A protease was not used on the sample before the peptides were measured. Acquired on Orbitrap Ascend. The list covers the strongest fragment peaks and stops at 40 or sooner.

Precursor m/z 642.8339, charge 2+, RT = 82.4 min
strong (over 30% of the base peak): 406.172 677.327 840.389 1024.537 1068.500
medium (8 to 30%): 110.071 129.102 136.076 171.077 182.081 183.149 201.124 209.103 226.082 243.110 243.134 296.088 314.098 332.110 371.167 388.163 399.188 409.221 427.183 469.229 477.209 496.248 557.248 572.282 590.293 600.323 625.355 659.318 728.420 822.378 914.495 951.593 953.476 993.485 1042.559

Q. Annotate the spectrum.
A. 600.323: y5, 728.420: y6 +K, 914.495: y7 +W, 1042.559: y8 +Q, 243.110: b2 +NQ, 371.167: b3 +Q, 557.248: b4 +W, 1024.537: b8, 243.134: y2-H2O, 226.082: b2-NH3, 469.229: int PIEE

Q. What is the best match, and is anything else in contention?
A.
- NQQWKPIEEL (confidence 99%)
Likely co-fragmented peptide: ESDLYSLAHSY, charge 2, m/z 642.79; its peaks: 182.081: y1, 332.110: b3, 406.172: y3, 477.209: y4, 590.293: y5, 677.327: y6, 840.389: y7, 953.476: y8, 1068.500: y9